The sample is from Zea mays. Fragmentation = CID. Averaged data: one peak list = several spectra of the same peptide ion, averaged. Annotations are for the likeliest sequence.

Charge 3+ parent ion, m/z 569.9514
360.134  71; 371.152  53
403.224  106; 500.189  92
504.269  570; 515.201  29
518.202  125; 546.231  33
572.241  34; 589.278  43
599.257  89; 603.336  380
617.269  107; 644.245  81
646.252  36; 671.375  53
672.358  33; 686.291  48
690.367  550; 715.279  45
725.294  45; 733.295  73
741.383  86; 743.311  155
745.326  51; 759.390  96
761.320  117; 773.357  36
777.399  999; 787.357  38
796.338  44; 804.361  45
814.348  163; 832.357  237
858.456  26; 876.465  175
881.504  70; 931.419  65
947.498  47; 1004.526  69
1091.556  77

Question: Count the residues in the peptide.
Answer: It contains 17 residues.

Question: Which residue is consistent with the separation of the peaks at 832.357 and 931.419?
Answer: The observed gap, 99.062, agrees with the residue mass of valine (V), 99.068.

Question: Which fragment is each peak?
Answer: 403.224 [y3 +VER], 504.269 [y4 +T], 603.336 [y5 +V], 690.367 [y6 +S], 777.399 [y7 +S], 876.465 [y8 +V], 947.498 [y9 +A], 1004.526 [y10 +G], 1091.556 [y11 +S], 518.202 [b5], 617.269 [b6 +V], 761.320 [b8 +SG], 832.357 [b9 +A], 931.419 [b10 +V], 672.358 [y6-18], 759.390 [y7-18], 858.456 [y8-18], 371.152 [b4-18], 500.189 [b5-18], 599.257 [b6-18], 686.291 [b7-18], 743.311 [b8-18], 814.348 [b9-18], 589.278 [a6], 804.361 [a9], 360.134 [int. TEE]

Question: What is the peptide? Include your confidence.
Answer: SATEEVSGAVSSVTVER
Certainty: 0.99
Close rivals: none

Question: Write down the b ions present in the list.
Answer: b5, b6, b8, b9 and b10.